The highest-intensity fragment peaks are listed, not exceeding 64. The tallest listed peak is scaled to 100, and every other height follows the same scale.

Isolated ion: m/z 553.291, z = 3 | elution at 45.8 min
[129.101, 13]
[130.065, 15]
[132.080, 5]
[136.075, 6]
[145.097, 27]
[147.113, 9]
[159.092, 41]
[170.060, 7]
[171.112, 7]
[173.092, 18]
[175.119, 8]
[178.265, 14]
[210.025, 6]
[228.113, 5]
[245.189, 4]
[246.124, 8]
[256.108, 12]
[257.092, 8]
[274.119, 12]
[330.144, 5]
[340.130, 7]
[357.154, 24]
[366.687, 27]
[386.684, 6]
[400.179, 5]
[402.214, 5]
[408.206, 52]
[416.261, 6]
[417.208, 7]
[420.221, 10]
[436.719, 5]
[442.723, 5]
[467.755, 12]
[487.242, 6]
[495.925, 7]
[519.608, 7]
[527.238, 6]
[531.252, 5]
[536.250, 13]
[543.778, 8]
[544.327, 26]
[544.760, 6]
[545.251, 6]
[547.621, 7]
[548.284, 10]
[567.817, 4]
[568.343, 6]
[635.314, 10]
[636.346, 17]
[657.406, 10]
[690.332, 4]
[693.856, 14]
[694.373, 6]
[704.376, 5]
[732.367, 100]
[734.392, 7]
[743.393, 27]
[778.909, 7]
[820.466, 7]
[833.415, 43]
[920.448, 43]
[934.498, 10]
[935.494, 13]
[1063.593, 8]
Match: TAVDHAKDYIQQLR
P(correct): 99%
Elemental formula: C72H116N22O23 | Theoretical neutral mass: 1656.8584 Da | Bonds covered: 11 of 13 | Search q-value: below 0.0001 | Source protein: Large ribosomal subunit protein uL22m (Mrpl22, Q8BU88) | Position in protein: 185-198 | Organism: Mus musculus | Precursor neutral mass: 1656.851 Da | Order taken from the database: I10-Q11, Q12-L13
Fragment matches: 136.075 [imm Y], 145.097 [a2], 173.092 [b2], 175.119 [y1], 416.261 [y3], 519.608 [y13^3+], 547.621 [prec-17^3+], 567.817 [y9^2+], 636.346 [y10^2+], 657.406 [y5], 693.856 [y11^2+], 734.392 [y12-18^2+], 743.393 [y12^2+], 778.909 [y13^2+], 820.466 [y6], 935.494 [y7], 1063.593 [y8]
Another precursor seems to contribute: WSTPSGASWK (2+, m/z 553.77): 147.113 [y1], 274.119 [b2], 420.221 [y3], 548.284 [y5], 635.314 [y6], 732.367 [y7], 833.415 [y8], 920.448 [y9]

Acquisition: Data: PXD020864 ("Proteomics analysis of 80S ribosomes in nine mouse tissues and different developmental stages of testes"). The sample was sourced from Mus musculus. Protease: trypsin. Setup: Orbitrap Fusion Lumos, HCD.